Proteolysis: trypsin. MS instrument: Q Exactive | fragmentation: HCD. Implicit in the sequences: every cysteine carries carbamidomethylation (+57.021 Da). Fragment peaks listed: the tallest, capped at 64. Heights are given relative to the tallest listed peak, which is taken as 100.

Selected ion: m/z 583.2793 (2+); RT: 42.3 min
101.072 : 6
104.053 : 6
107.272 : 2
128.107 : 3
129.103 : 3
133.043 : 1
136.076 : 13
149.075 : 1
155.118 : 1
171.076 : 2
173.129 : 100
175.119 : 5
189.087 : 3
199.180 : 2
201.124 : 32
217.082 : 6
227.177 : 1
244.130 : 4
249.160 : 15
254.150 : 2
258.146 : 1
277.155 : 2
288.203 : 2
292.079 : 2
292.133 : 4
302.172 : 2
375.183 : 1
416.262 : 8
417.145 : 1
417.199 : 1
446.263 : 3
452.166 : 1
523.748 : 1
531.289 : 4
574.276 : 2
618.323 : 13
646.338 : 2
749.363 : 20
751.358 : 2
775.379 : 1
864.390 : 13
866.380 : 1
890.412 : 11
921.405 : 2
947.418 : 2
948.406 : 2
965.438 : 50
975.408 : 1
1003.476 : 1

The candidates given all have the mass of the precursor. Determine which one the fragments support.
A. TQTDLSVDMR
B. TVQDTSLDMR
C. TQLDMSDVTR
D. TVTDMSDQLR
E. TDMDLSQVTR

D, i.e. TVTDMSDQLR.

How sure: 99%
Marked peaks: 175.119 is y1, 288.203 is y2, 416.262 is y3, 531.289 is y4, 618.323 is y5, 749.363 is y6, 375.183 is y6++, 864.390 is y7, 965.438 is y8, 201.124 is b2, 302.172 is b3, 417.199 is b4, 948.406 is y8-NH3, 523.748 is y9-H2O++, 173.129 is a2, 574.276 is precursor-H2O++, 189.087 is internal TD-CO, 217.082 is internal TD, 101.072 is immonium Q, 104.053 is immonium M